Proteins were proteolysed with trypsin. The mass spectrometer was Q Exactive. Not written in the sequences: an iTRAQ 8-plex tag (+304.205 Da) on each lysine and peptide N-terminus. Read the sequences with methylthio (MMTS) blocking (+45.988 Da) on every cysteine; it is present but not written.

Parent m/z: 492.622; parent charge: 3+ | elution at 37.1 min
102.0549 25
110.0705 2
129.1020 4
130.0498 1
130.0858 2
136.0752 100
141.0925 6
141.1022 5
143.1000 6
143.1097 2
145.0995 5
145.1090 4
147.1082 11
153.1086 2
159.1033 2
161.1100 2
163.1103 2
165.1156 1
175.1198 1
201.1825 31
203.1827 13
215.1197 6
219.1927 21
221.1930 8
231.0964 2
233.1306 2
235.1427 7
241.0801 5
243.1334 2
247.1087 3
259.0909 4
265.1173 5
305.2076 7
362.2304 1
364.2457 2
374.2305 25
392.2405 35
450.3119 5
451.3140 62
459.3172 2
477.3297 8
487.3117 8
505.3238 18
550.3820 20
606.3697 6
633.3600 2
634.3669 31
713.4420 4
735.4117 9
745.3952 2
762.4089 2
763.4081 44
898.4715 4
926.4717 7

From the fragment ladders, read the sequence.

The precursor at m/z 492.622 with charge 3+ has a neutral mass of 1474.844 Da.

The y-ion series, read from the C-terminus, with a start of 19.018 (water plus a proton):
y1 451.3140: +432.2962 = K(+304.21)
y2 550.3820: +99.0680 = V
y3 713.4420: +163.0600 = Y
Gap between the last y ion and the whole peptide (MH+): 762.41 = a gap, left open

b fragments, read from the N-terminus, starting with one proton (1.007):
b1 392.2405: +391.2332 = S with the terminal +304.21
b2 505.3238: +113.0833 = L/I
b3 634.3669: +129.0431 = E
b4 763.4081: +129.0412 = E
b5 926.4717: +163.0636 = Y
From the final b ion to the full peptide (MH+, water subtracted): 531.37 = a gap (could be K(+304.21) + V, in either order)

The matched peptide is SIEEYVK, calculated mass 1474.849 Da. The masses do not tell L from I, so that choice is not read from the ladders.

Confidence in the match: 99%
Peaks accounted for: 102.05 immonium E; 136.08 immonium Y; 231.10 int. EE-CO; 241.08 int. EE-H2O; 243.13 int. IE; 259.09 int. EE; 305.21 whole tag; 364.25 a1; 392.24 b1; 451.31 y1; 477.33 a2; 487.31 b2-H2O; 505.32 b2; 550.38 y2; 606.37 a3; 634.37 b3; 713.44 y3; 735.41 a4; 745.40 b4-H2O; 763.41 b4; 898.47 a5; 926.47 b5